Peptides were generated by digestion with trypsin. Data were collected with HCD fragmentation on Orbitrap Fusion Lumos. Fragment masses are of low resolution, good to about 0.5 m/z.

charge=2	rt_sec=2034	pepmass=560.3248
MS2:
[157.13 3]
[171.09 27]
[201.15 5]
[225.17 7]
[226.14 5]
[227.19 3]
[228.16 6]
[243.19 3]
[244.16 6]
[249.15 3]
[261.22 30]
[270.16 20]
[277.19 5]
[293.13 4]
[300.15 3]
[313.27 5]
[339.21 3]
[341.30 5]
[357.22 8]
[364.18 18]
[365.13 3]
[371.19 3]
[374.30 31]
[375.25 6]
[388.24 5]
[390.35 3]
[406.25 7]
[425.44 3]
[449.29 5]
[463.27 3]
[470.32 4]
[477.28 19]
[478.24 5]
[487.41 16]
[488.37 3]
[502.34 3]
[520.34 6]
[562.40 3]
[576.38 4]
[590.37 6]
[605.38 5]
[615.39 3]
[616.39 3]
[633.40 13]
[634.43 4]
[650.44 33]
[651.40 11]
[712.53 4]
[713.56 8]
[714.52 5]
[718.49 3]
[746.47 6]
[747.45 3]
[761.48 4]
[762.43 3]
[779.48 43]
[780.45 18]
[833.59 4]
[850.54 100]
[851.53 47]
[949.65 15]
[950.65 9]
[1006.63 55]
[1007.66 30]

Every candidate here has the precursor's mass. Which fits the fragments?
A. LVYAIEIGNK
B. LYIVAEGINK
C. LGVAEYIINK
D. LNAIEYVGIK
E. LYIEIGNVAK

Best fit: C
Matched ions (b and y): 2 for A, 6 for B, 16 for C, 2 for D and 5 for E.

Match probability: 0.99
Fragment annotation:
261.22,y2 +NK
374.30,y3 +I
487.41,y4 +I
650.44,y5 +Y
779.48,y6 +E
390.35,y6++
850.54,y7 +A
949.65,y8 +V
1006.63,y9 +G
171.09,b2 +LG
270.16,b3 +V
341.30,b4 +A
633.40,b6 +EY
746.47,b7 +I
243.19,y2-H2O
244.16,y2-NH3
357.22,y3-NH3
761.48,y6-H2O
833.59,y7-NH3
615.39,b6-H2O
313.27,a4
605.38,a6
718.49,a7
375.25,y3 isotope
488.37,y4 isotope
634.43,b6 isotope
651.40,y5 isotope
747.45,b7 isotope
780.45,y6 isotope
851.53,y7 isotope
950.65,y8 isotope
1007.66,y9 isotope